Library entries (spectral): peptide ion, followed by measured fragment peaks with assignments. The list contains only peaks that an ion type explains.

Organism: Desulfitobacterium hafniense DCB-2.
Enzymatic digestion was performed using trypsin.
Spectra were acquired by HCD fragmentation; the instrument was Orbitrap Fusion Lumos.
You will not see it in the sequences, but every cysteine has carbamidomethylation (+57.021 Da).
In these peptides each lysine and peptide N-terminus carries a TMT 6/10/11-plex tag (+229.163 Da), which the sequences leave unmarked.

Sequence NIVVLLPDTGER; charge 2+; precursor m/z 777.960
158.093	5	y1-NH3+
175.120	26	y1+
213.088	7	int(PD)
230.171	28	tag ion
288.121	4	int(TGE)
312.230	6	int(IVV)
314.136	5	int(PDT)
316.220	12	a1+
344.158	5	y3-NH3+
344.215	57	b1+
361.185	5	y3+
429.305	29	a2+
445.207	8	y4-NH3+
457.300	47	b2+
462.233	100	y4+
500.202	5	int(PDTGE)
528.374	7	a3+
556.369	58	b3+
627.443	5	a4+
655.438	62	b4+
657.287	15	y6-NH3+
674.314	20	y6+
768.522	49	b5+
769.447	4	prec-NH3++
787.398	12	y7+
881.607	17	b6+
900.483	19	y8+
999.552	29	y9+
1093.688	5	b8+
1098.620	32	y10+
1211.704	16	y11+
Confidence in the match: confident, 99%

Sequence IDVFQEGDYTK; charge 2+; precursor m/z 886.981
120.081	4	imm(F)
136.076	8	imm(Y)
230.171	100	tag ion
315.261	23	a1+
343.256	18	b1+
376.277	35	y1+
458.283	71	b2+
477.326	9	y2+
529.357	6	a3+
557.352	25	b3+
640.389	20	y3+
676.426	5	a4+
704.420	15	b4+
755.421	5	y4+
812.439	19	y5+
832.480	8	b5+
941.480	10	y6+
961.523	12	b6+
1069.536	5	y7+
1133.573	16	b8+
1216.611	13	y8+
1397.686	5	b10+
Confidence in the match: confident, 99%